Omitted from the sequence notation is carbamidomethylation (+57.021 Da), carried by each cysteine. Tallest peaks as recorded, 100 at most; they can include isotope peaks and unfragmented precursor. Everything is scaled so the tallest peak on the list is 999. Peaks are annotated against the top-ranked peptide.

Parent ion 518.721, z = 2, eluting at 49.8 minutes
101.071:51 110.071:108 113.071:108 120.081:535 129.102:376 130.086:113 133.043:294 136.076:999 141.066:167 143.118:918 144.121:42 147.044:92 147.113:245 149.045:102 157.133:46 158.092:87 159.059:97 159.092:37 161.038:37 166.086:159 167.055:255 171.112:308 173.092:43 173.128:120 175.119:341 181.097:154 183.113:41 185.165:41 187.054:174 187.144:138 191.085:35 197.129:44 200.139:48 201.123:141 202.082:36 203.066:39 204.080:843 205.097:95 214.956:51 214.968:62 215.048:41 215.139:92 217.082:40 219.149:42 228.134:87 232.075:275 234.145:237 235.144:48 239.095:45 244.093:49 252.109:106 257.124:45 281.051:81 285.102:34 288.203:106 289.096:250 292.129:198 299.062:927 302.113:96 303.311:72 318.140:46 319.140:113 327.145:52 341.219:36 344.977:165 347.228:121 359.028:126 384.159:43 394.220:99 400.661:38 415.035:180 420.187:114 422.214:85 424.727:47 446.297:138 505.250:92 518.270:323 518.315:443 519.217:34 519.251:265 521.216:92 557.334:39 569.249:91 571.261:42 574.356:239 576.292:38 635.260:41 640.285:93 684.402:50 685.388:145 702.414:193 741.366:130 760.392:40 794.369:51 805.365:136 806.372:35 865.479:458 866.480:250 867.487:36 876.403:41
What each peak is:
ion	m/z
immonium H	110.071
immonium F	120.081
a1	133.043
y1	166.086
a2	204.080
b2	232.075
b3	289.096
b6-H2O++	318.140
b6++	327.145
y3	384.159
b7++	400.661
int GINH	422.214
y4	521.216
y5-CH4SO	571.261
y5	635.260
y7-CH4SO	741.366
y7	805.365
y7 13C	806.372
y8	876.403
Rank 1: CAGINHM(+15.99)AF (95%)
Modifications: oxidation on M7 | Formula: C43H65N13O13S2 | Calculated monoisotopic mass: 1035.4266 Da | Bond coverage: 8 of 8 | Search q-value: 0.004 | Precursor neutral mass: 1035.427 Da | Order not fixed by the main ion series: none

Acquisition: The digesting enzyme was trypsin. Spectra from Q Exactive HF.